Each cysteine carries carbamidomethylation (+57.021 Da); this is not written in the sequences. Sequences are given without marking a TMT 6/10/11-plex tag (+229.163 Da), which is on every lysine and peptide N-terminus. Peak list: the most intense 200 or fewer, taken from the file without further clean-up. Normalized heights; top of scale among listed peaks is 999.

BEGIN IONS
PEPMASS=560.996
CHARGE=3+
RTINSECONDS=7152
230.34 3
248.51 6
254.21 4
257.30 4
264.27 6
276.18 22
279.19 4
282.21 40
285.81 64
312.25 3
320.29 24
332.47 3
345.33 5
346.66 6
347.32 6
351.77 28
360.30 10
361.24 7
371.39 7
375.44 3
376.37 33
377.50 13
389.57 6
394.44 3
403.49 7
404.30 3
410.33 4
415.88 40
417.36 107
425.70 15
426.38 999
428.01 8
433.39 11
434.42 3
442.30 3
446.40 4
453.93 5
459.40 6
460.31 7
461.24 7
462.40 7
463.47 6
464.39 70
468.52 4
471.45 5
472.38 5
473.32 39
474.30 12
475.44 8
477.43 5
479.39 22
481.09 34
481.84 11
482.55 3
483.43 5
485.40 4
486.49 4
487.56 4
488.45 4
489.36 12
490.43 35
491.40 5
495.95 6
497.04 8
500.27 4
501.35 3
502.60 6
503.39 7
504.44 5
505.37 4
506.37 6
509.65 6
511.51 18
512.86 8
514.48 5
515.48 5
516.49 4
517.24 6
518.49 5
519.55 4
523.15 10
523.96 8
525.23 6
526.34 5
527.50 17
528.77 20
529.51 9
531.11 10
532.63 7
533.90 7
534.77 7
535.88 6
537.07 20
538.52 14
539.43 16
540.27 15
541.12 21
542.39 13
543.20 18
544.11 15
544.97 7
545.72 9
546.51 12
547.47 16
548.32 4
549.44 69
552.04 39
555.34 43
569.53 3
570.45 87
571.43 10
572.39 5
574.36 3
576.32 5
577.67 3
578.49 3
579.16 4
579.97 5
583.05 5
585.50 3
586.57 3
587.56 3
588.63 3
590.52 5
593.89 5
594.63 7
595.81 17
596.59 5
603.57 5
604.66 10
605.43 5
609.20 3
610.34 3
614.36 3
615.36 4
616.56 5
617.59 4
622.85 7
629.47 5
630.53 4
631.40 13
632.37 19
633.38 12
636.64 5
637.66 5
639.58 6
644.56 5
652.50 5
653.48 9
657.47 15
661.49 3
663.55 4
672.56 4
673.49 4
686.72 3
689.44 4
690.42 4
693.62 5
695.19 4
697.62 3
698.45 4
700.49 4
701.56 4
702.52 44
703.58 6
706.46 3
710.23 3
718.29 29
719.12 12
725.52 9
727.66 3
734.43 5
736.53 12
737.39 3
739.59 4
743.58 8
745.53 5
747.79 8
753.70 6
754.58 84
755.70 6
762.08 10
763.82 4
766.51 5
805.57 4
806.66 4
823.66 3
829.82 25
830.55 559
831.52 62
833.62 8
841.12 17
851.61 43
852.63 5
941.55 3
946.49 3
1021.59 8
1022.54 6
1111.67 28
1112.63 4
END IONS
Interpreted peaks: 376.37 = y1 +K; 473.32 = y2 +P; 570.45 = y3 +P; 285.81 = y3(2+); 754.58 = y5 +PS; 851.61 = y6 +P; 426.38 = y6(2+); 490.43 = y7(2+) +Q; 702.52 = b4; 830.55 = b5 +Q; 415.88 = b5(2+); 464.39 = b6(2+) +P; 1111.67 = b8 +PS; 417.36 = y6-H2O(2+); 474.30 = y2 13C; 571.43 = y3 13C; 703.58 = b4 13C; 755.70 = y5 13C; 831.52 = b5 13C; 852.63 = y6 13C; 1112.63 = b8 13C
Best candidate: DPIFQPPSPPK, confident, 99%
Molecular formula: C74[13C]8H127N15[15N]2O20
Calculated monoisotopic mass: 1679.9652 Da
Share of listed intensity explained: 61%
Backbone bonds with an ion: 6 of 10
Protein match: Folylpolyglutamate synthase, mitochondrial (FPGS, Q05932)
Protein's organism: Homo sapiens
Precursor neutral mass: 1679.966 Da
Order not fixed by the main ion series: D1-F4, P7-S8

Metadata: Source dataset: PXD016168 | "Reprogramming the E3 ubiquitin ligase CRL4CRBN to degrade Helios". Organism(s): Homo sapiens. Recorded for this sample: run type: fraction series; strain: Jurkat; material: cells; health: T-cell acute lymphoblastic leukemia cell line; time: 4 hours; tmt channels: vehicle (DMSO) x3, ALV1 1 µM, ALV2 1 µM; fraction: 17. Peptides were produced with trypsin as the protease. Run on Orbitrap Fusion Lumos, fragmented with CID. Fragment tolerance: 0.5 m/z.